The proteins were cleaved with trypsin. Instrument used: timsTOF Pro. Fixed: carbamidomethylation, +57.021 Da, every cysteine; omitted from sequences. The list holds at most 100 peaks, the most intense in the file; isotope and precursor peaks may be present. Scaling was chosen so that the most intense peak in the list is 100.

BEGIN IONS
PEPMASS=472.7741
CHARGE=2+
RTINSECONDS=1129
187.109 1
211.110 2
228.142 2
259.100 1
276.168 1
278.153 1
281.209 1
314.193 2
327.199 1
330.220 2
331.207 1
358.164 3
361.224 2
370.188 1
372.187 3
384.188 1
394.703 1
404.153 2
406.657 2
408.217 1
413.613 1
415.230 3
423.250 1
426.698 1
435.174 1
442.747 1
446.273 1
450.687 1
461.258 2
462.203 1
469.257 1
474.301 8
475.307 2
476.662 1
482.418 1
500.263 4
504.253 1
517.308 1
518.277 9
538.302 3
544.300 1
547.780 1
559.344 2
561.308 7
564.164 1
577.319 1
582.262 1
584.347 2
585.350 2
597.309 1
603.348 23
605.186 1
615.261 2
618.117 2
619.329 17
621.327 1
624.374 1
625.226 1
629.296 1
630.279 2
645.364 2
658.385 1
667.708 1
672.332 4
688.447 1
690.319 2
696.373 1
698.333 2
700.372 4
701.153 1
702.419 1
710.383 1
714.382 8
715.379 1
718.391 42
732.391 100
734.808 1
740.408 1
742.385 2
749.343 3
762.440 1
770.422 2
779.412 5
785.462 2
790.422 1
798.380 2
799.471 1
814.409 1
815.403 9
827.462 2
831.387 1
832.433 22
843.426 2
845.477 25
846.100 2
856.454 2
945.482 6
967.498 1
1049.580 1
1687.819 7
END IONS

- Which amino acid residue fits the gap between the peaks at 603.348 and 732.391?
  Observed 129.043, residue mass 129.043, matched to glutamate (E).

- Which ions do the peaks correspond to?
  y3 +VSR (361.224), y5 +EI (603.348), y6 +E (732.391), y7 +L (845.477), y6-H2O (714.382), y7-H2O (827.462), int VS (187.109), y6-H2O M+1 (715.379)

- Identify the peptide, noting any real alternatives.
  VLEEIVSR
ID confidence: 98%
Alternatives: none found

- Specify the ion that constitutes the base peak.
  m/z 732.391 is due to y6, that is, the last 6 residues (EEIVSR), charge 1+.

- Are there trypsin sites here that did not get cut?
  Count: 0.

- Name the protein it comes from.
  Elongation factor 3 (L916_11090, W2IUB7), residues 854 to 861 (not unique: other genes encoding it, 4).